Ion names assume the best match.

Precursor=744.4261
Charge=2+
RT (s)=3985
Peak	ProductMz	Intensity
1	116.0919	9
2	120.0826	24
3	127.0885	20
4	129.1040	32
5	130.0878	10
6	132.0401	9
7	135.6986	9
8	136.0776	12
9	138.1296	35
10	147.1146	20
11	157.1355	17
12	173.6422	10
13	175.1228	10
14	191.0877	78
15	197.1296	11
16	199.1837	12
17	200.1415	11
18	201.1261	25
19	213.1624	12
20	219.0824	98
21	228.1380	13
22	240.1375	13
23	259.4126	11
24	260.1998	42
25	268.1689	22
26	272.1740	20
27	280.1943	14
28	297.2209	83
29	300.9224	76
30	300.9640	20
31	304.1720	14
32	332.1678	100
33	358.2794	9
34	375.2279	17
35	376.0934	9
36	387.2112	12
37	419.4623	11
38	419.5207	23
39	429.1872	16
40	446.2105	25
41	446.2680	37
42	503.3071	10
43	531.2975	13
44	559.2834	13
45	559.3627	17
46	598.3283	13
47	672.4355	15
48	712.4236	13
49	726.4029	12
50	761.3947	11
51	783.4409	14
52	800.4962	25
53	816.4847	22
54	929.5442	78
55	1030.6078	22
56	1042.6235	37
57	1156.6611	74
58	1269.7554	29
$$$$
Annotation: 147.11 y1, 260.20 y2, 375.23 y3, 446.27 y4, 672.44 y6, 800.50 y7, 929.54 y8, 1042.62 y9, 1156.66 y10, 1269.76 y11, 219.08 b2, 332.17 b3, 446.21 b4, 129.10 y1-H2O, 130.09 y1-NH3, 268.17 b3-CH4SO, 429.19 b4-NH3, 191.09 a2, 304.17 a3, 712.42 p-CH4SO++, 200.14 int(LN-CO), 228.14 int(LN)
Peptide call: M[Oxidation]ALNIEQIIADLK (fairly high)
Modifications: oxidation on M1 | Molecular formula: C65H114N16O21S | Cleavages seen: 10 of 12 | Source protein: Large ribosomal subunit protein bL12 (rplL, A0AAW9K7U4) | Species: Carnobacterium maltaromaticum | Precursor neutral mass: 1486.838 Da

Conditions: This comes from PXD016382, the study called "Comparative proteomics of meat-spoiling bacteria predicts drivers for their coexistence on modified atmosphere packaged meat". Recorded for this sample: material: bacterial cells; medium: meat simulation medium; time: exponential growth phase. Proteins were cut into peptides with trypsin. MS instrument: Q Exactive HF-X | fragmentation: HCD.